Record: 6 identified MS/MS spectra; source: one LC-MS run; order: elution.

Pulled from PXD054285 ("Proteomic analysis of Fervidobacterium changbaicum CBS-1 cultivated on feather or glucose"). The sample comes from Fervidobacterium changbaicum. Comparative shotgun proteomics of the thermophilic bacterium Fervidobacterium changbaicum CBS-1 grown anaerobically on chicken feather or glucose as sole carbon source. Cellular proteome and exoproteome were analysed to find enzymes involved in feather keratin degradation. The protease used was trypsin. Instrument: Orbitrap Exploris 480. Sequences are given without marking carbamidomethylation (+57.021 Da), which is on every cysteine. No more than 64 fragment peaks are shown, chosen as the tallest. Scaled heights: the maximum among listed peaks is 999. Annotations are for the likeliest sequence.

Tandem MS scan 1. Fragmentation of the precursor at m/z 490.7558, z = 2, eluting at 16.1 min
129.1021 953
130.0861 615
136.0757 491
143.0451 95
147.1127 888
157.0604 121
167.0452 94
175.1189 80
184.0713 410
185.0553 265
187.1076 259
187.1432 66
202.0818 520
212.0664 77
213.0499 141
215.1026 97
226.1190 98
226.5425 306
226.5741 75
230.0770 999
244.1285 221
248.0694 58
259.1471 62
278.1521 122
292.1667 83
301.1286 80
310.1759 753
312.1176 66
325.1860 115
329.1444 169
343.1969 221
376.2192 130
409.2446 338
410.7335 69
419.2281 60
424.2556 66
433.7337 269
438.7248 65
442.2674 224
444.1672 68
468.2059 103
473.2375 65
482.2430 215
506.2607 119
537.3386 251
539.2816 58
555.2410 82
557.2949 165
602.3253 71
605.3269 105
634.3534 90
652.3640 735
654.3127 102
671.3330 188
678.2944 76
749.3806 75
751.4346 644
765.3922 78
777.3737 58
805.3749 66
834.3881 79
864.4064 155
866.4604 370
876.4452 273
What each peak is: y1 at 147.1127, y2 at 310.1759, y3 at 409.2446, y4 at 537.3386, y5 at 652.3640, y6 at 751.4346, y6²⁺ at 376.2192, y7 at 866.4604, y7²⁺ at 433.7337, b2 at 230.0770, b3 at 329.1444, b4 at 444.1672, b6 at 671.3330, y1-H2O at 129.1021, y1-NH3 at 130.0861, y2-H2O at 292.1667, y5-H2O at 634.3534, b2-H2O at 212.0664, b2-NH3 at 213.0499, b3-NH3 at 312.1176, b5-NH3 at 555.2410, b6-NH3 at 654.3127, a2 at 202.0818, precursor-NH3²⁺ at 482.2430, internal DV-CO at 187.1076, internal DV at 215.1026, internal DK at 244.1285, internal VDK at 343.1969, internal VDKV at 442.2674, internal DKVY at 506.2607, Y immonium at 136.0757
Interpretation: NDVDKVYK
Confidence: 0.99

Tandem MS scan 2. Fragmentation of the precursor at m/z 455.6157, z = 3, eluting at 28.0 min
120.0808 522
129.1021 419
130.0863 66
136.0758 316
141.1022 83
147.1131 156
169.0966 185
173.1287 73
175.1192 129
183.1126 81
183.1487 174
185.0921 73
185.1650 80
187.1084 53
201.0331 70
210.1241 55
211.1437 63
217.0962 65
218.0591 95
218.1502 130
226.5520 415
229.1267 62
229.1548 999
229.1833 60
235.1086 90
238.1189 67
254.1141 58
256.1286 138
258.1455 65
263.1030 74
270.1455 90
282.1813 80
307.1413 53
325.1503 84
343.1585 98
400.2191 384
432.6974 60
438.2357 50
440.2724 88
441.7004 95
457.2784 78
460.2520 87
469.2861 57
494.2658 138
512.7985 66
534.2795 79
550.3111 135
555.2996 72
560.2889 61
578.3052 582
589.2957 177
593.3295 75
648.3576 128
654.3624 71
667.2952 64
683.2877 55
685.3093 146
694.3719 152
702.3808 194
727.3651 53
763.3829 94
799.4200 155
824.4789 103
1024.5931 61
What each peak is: y1 at 175.1192, y3 at 440.2724, y4 at 555.2996, y5 at 654.3624, y7 at 824.4789, y8²⁺ at 469.2861, y9 at 1024.5931, y9²⁺ at 512.7985
Interpretation: KLVSLGLVDHKR
Confidence: 0.90

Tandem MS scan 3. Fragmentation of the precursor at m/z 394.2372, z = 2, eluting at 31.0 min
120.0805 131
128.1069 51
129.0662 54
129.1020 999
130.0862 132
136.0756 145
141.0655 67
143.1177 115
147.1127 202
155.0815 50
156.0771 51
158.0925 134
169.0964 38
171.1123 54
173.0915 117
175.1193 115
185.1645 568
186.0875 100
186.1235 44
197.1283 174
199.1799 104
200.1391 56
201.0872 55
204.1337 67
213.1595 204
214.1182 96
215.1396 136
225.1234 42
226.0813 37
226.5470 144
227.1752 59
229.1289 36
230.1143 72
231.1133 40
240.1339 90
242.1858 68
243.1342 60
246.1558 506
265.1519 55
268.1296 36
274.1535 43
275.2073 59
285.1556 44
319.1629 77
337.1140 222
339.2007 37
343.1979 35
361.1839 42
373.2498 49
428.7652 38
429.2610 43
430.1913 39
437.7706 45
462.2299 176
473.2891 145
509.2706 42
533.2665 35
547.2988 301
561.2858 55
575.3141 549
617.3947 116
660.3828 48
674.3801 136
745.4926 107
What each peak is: y1 at 175.1193, y2 at 246.1558, y3 at 361.1839, y4 at 462.2299, y5 at 575.3141, y6 at 674.3801, b2 at 213.1595, y1-NH3 at 158.0925, y2-NH3 at 229.1289, a2 at 185.1645
Interpretation: LVITDAR
Confidence: 0.99

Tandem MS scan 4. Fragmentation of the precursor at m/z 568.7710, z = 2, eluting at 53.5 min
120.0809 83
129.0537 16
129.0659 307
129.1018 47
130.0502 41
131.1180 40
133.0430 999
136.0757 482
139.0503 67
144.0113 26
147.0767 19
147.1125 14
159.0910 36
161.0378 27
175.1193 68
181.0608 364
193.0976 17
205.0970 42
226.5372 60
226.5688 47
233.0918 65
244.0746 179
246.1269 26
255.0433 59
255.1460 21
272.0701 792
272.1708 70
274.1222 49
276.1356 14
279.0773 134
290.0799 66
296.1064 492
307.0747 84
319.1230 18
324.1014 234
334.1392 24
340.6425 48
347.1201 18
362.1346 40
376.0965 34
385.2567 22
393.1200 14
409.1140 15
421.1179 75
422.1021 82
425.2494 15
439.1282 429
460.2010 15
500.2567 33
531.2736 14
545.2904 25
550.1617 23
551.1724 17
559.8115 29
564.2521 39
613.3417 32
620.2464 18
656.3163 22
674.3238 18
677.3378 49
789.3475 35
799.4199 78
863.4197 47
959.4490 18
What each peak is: y1 at 175.1193, y5 at 564.2521, y6 at 677.3378, y7 at 863.4197, b2 at 274.1222, b3 at 460.2010, y5-CH4SO at 500.2567, y6-CH4SO at 613.3417, y7-CH4SO at 799.4199, y8-CH4SO at 959.4490, a2 at 246.1269, C(cam) immonium at 133.0430, W immonium at 159.0910
Interpretation: ICWLGM[+15.9949]GQR
Confidence: 0.90

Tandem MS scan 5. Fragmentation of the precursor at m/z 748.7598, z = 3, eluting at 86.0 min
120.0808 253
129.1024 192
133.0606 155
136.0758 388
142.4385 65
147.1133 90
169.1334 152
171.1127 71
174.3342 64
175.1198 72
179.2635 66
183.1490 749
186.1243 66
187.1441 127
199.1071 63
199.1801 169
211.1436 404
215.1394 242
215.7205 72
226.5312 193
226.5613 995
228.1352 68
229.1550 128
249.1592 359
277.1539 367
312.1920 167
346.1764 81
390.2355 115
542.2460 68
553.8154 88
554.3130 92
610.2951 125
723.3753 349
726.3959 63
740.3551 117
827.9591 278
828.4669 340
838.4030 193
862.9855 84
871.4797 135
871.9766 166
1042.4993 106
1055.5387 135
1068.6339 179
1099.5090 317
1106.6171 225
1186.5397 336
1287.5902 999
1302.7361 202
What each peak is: y1 at 147.1133, y10 at 1106.6171, y10²⁺ at 553.8154, y12 at 1302.7361, y16²⁺ at 827.9591, y17²⁺ at 871.4797, b2 at 277.1539, b3 at 390.2355, y1-H2O at 129.1024, a2 at 249.1592, Y immonium at 136.0758, y10²⁺ M+1 at 554.3130, y16²⁺ M+1 at 828.4669, y17²⁺ M+1 at 871.9766
Interpretation: YLLLSPGPTPVPHEILLEGAK
Confidence: 0.90

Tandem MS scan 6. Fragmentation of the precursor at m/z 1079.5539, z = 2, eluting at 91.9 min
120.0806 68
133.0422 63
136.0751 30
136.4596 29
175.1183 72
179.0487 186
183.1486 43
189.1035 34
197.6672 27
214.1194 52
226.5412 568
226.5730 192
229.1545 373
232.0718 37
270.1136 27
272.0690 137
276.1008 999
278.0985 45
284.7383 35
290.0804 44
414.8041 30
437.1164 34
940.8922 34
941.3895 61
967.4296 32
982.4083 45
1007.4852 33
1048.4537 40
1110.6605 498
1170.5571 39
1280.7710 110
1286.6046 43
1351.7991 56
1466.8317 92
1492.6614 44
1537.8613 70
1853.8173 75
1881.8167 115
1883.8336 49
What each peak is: y1 at 175.1183, y10 at 1110.6605, y12 at 1280.7710, y13 at 1351.7991, y14 at 1466.8317, y15 at 1537.8613, b2 at 232.0718, b10 at 1048.4537, internal CEM[+15.9949] at 437.1164, C(cam) immonium at 133.0422
Interpretation: ACEM[+15.9949]LADAGIPLGNQTVLLR
Confidence: 0.90